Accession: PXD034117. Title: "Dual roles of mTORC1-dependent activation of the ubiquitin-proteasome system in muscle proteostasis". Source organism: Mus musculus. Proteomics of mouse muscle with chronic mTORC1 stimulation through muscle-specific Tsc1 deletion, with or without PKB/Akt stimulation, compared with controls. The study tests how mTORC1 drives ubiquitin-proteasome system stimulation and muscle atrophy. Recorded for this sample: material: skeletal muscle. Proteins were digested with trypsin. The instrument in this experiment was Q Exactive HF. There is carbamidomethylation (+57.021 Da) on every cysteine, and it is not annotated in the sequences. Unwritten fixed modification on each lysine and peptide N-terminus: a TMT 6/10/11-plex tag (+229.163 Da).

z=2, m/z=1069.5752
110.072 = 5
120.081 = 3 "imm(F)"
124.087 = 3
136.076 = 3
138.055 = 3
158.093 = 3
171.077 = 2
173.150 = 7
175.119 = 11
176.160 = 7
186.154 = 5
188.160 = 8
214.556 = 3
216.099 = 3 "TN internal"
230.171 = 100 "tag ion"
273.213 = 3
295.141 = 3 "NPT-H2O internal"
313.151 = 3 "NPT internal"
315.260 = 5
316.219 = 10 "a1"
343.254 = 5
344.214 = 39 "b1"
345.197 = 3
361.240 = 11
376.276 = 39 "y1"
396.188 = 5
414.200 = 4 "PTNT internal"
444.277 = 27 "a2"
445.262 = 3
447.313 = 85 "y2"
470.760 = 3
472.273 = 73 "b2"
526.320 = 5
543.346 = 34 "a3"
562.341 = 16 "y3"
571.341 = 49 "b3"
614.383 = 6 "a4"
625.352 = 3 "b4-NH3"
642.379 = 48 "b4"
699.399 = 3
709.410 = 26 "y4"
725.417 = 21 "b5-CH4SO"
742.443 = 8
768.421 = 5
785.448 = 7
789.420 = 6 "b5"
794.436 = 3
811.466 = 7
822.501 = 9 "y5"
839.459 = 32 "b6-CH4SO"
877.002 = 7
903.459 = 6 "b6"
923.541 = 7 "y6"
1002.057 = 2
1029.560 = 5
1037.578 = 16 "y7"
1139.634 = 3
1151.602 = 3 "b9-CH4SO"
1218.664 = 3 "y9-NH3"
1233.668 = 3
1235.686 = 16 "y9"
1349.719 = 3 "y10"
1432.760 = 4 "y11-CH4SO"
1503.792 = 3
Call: NQVAM(ox)NPTNTIFDAK (secure)
Formula: C87[13C]8H154N22[15N]2O29S
Theoretical neutral mass: 2137.1243 Da
Mass error: +5.4 ppm
Explained intensity: 81%
Bonds covered: 13 of 14
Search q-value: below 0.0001
Neutral mass: 2137.136 Da
Order not fixed by the main ion series: P7-T8